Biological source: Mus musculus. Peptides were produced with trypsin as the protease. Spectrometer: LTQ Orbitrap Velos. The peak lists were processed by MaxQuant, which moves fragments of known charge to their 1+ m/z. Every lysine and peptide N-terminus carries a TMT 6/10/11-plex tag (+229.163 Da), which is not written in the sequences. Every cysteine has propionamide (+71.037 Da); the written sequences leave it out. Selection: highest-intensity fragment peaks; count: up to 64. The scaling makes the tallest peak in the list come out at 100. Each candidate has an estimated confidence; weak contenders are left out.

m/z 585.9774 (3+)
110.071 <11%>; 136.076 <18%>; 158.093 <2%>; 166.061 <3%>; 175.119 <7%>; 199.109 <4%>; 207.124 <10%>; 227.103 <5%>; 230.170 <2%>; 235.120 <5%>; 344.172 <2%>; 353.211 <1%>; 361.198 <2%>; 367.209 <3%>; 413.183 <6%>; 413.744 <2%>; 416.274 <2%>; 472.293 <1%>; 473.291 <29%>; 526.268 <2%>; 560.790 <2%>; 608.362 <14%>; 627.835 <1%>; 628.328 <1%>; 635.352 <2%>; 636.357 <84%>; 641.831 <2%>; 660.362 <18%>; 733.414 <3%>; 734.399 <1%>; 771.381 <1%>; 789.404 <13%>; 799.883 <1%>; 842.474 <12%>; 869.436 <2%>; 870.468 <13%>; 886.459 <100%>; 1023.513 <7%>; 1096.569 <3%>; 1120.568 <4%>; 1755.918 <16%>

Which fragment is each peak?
{"y1 +R": 175.12, "y2 +W": 361.20, "y4 +WI": 660.36, "y5 +E": 789.40, "y6 +P": 886.46, "y7 +H": 1023.51, "y8 +P": 1120.57, "y8^2+": 560.79, "b2 +SV": 416.27, "b3 +G": 473.29, "b4 +Y": 636.36, "b5 +P": 733.41, "b6 +H": 870.47, "b8 +PE": 1096.57, "b9^2+ +W": 641.83, "y1-NH3": 158.09, "y2-NH3": 344.17, "y5-H2O": 771.38, "y6-NH3": 869.44, "a4": 608.36, "a6": 842.47, "precursor": 1755.92, "int(PE-CO)": 199.11, "int(PH-CO)": 207.12, "int(PE)": 227.10, "int(PH)": 235.12, "int(PEW)": 413.18, "int(PEWI)": 526.27, "immonium H": 110.07, "immonium Y": 136.08, "cleaved tag": 230.17}

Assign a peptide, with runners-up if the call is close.
* SVGYPHPEWIWR, 99%

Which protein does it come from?
Neuroplastin (Nptn, P97300), residues 260 to 271.

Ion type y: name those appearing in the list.
y1, y2, y4, y5, y6, y7 and y8.

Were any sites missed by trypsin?
The peptide contains none.

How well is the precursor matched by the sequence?
Since the calculated m/z is 585.9771, the error works out to +0.5 ppm.